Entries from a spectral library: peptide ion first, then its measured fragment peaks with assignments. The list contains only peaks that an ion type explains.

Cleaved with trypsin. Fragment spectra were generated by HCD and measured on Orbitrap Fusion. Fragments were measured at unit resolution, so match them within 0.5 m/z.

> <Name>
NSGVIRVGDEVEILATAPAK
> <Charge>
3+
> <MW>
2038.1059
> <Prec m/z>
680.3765
129.12  62 y1-H2O
147.10  27 y1
174.08  29 a2
201.11  19 y2-NH3
202.07  42 b2
259.03  24 b3
315.20  91 y3
341.04  14 b4-NH3
358.19  18 b4
386.20  29 y4
487.29  38 y5
514.31  20 b10^2+
558.27  78 y6
559.24  17 y6 iso1
628.30  22 b12^2+
671.37  84 y7
672.38  31 y7 iso1
784.41  43 y8
785.38  26 y8 iso1
841.53  48 y16^2+
898.40  29 b9
913.47  45 y9
914.51  20 y9 iso1
919.65  100 y18^2+
963.18  26 y19^2+
1010.45  15 b10-NH3
1027.43  42 b10
1028.47  19 b10 iso1
1126.51  16 b11
1127.63  14 b11 iso1
1255.58  52 b12
1368.64  17 b13
Confidence: 0.99